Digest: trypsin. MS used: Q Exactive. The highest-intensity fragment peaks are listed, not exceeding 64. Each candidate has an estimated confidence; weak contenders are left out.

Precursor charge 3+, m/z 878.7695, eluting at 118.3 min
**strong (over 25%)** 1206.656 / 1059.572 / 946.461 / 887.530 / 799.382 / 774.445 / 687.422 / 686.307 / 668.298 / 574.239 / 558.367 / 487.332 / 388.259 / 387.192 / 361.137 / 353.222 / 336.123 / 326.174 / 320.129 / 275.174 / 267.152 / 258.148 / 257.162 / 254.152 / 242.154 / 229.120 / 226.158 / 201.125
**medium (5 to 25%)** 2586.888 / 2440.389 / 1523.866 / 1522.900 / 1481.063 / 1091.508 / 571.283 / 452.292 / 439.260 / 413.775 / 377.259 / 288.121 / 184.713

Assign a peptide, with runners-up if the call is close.
ASDSPIDLFYGDFFGDISEAVIQK
Confidence: 99%

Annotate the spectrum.
774.445: y7
326.174: int PID
1059.572: y10
388.259: y3
275.174: y2
887.530: y8
258.148: y2-NH3
336.123: int YGD
558.367: y5
946.461: b9
201.125: int IS
1206.656: y11
361.137: b4
320.129: int GDF
257.162: y2-H2O
387.192: int SEAV
487.332: y4
242.154: int IQ
229.120: int ID
686.307: b7
668.298: b7-H2O
571.283: b6
288.121: int SEA
439.260: int PIDL
1091.508: b10-H2O

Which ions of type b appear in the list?
b4, b6, b7 and b9.

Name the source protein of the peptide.
Guanine deaminase (GDA, Q9Y2T3), residues 404 to 427.

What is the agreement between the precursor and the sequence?
m/z (calc) = 878.7585; error = +12.5 ppm.

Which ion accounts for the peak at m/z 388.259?
m/z 388.259 is assigned as y3, that is, the last 3 residues (IQK), charge 1+.